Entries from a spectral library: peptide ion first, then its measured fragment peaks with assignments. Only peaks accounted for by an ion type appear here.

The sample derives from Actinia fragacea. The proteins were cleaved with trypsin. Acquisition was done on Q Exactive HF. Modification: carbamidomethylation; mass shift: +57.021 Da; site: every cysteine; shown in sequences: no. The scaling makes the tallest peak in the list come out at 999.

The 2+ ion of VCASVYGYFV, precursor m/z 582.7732
• mz=118.086 int=78 (y1)
• mz=120.081 int=999 (immonium F)
• mz=133.043 int=23 (immonium C(cam))
• mz=136.075 int=473 (immonium Y)
• mz=232.074 int=22 (CA internal)
• mz=260.105 int=51 (b2)
• mz=265.154 int=279 (y2)
• mz=301.096 int=54 (CAS-H2O internal)
• mz=319.106 int=23 (CAS internal)
• mz=331.142 int=33 (b3)
• mz=384.154 int=51 (YGY internal)
• mz=400.163 int=94 (b4-H2O)
• mz=418.174 int=23 (b4)
• mz=517.243 int=25 (b5)
• mz=709.331 int=21 (a7)
• mz=719.313 int=37 (b7-H2O)
• mz=737.325 int=42 (b7)
Confidence in the match: high, 99%

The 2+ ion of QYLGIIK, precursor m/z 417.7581
• mz=101.071 int=114 (a1)
• mz=129.102 int=741 (y1-H2O)
• mz=130.086 int=596 (y1-NH3)
• mz=136.075 int=452 (immonium Y)
• mz=143.117 int=158 (LG-CO internal)
• mz=147.112 int=999 (y1)
• mz=171.112 int=114 (LG internal)
• mz=260.196 int=670 (y2)
• mz=264.133 int=150 (a2)
• mz=274.117 int=164 (b2-H2O)
• mz=284.196 int=202 (LGI internal)
• mz=388.185 int=146 (b3-NH3)
• mz=408.751 int=463 (prec-H2O²⁺)
• mz=430.301 int=945 (y4)
• mz=444.222 int=518 (b4-H2O)
• mz=445.207 int=137 (b4-NH3)
• mz=543.384 int=422 (y5)
• mz=557.306 int=529 (b5-H2O)
Confidence in the match: high, 98%